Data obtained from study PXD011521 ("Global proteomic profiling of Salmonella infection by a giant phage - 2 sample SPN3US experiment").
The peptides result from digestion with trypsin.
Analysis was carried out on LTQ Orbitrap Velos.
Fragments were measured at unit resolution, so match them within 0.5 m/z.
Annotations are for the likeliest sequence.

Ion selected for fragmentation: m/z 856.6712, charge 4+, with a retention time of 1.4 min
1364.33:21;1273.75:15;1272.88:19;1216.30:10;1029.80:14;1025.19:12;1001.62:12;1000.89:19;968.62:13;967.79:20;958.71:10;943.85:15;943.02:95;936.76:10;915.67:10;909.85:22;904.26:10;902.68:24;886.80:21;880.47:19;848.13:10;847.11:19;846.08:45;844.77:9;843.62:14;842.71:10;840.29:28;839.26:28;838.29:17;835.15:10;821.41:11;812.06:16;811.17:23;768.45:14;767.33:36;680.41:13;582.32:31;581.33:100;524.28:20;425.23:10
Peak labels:
y3+	425.23
y4+	524.28
y5+	581.33
y6+	680.41
y7+	767.33
y8+	880.47
y16++	846.08
y17++	902.68
b6+	821.41
b22++	1216.30
b23++	1272.88
y5+ isotope	582.32
y7+ isotope	768.45
Sequence: LEYQWTNNIGDANTIGTRPDNGLLSVGVSYR (confidence 90%)
Modified residues: none
Chemical formula: C149H231N43O50
Monoisotopic mass: 3422.6855 Da
Precursor mass error: -8.7 ppm
Explained intensity: 41%
Measured neutral mass: 3422.656 Da
Stretches of unproven order: L1-T6, N7-T14, G16-G22, S29-R31